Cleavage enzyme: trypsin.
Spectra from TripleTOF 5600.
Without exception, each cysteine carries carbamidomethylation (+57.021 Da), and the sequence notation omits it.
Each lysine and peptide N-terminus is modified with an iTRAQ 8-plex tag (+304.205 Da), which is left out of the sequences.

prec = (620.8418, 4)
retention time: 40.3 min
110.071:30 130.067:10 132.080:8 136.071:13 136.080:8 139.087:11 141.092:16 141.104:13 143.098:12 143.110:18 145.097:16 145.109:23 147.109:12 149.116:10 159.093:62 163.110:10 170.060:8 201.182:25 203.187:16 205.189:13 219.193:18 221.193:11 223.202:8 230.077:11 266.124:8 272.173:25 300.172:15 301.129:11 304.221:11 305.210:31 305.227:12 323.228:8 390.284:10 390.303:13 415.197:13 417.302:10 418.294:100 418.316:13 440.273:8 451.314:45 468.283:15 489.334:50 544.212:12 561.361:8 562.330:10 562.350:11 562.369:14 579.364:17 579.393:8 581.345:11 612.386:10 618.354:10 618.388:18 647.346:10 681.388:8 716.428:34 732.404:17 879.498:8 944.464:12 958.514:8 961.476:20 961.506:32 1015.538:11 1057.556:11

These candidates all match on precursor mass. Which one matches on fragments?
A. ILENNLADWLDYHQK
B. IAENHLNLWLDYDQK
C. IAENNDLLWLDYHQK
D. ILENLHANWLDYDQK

IAENNDLLWLDYHQK, listed as C.

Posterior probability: 0.99
Fragment assignments: [(418.294, "b1"), (159.093, "immonium W"), (489.334, "b2"), (451.314, "y1"), (716.428, "y3"), (305.210, "tag ion"), (110.071, "immonium H"), (272.173, "int(LW-CO)"), (961.476, "b6"), (618.388, "b3"), (300.172, "int(LW)"), (390.303, "a1"), (415.197, "int(WLD)"), (544.212, "int(DYHQ)"), (944.464, "b6-NH3"), (301.129, "int(YH)"), (1015.538, "b14++"), (1057.556, "b7-NH3"), (230.077, "int(ND)"), (562.350, "y2-NH3"), (647.346, "y7++"), (561.361, "y2-H2O"), (879.498, "y4"), (266.124, "int(HQ)")]